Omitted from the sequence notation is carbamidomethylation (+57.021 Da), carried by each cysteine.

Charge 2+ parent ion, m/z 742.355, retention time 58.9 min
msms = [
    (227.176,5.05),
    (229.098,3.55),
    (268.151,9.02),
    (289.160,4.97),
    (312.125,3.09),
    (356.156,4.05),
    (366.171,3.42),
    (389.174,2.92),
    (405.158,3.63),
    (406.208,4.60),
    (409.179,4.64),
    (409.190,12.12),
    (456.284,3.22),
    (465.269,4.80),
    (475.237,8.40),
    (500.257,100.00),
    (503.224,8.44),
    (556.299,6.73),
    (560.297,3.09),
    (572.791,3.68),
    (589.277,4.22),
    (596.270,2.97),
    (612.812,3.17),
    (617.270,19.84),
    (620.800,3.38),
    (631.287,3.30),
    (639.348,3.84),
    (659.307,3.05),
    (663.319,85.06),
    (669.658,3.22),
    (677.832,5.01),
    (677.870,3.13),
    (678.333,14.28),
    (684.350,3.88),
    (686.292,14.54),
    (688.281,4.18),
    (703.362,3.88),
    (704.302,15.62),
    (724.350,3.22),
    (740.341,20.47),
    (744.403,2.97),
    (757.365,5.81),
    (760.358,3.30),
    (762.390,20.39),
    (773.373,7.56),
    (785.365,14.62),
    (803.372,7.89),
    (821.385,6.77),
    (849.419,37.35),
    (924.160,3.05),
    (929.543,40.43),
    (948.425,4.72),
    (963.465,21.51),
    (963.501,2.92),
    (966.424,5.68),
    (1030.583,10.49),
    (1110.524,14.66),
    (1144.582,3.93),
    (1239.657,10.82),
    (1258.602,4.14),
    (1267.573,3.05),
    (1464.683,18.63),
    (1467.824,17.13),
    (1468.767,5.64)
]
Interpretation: Q[Deamidated]PFFNSVYPNNR 98%
Mods: deamidation on Q1; Intensity explained: 52%; Bond coverage: 8 of 11; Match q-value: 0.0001; Order taken from the database: P2-F3, P9-N10, N11-R12
Annotation:
mz,ion
289.160,y2
356.156,b3-H2O
500.257,y4
503.224,b4-H2O
617.270,b5-H2O
663.319,y5
677.832,y11++
704.302,b6-H2O
762.390,y6
803.372,b7-H2O
821.385,b7
849.419,y7
963.465,y8
966.424,b8-H2O
1110.524,y9

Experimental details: The sample was prepared from Flavobacterium johnsoniae. Cleavage enzyme: trypsin. For these measurements the instrument was timsTOF Pro.